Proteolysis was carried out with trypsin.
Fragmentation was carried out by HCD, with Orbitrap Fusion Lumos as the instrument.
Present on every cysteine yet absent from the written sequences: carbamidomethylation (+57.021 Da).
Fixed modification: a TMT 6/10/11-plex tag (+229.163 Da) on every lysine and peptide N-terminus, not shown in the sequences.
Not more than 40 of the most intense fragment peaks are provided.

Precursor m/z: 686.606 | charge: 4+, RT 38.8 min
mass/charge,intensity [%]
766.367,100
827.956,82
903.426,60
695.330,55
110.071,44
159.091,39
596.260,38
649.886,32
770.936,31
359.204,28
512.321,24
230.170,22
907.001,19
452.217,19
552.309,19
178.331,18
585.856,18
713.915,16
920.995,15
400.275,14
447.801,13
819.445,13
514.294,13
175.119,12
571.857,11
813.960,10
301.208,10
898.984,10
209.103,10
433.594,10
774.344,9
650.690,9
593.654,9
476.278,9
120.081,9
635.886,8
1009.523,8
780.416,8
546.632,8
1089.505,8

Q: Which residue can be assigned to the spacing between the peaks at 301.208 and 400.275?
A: Peak-to-peak difference 99.067; matches valine (V), residue mass 99.068.

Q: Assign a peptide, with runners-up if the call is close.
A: AVHKEFQQNNWHAVGCGFR
Posterior probability: 0.99

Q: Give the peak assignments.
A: y1 175.119, y5 596.260, y6 695.330, y7 766.367, y8 903.426, y8 2+ 452.217, y9 1089.505, b1 301.208, b2 400.275, b4 2+ 447.801, b5 2+ 512.321, b6 2+ 585.856, b7 2+ 649.886, b7 3+ 433.594, b8 2+ 713.915, b8 3+ 476.278, b9 2+ 770.936, b9 3+ 514.294, b10 2+ 827.956, b10 3+ 552.309, b11 2+ 920.995, b10-NH3 2+ 819.445, internal-HA 209.103, immonium H 110.071, immonium F 120.081, immonium W 159.091, tag ion 230.170

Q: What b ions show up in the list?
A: b1, b2, b4, b5, b6, b7, b8, b9, b10 and b11.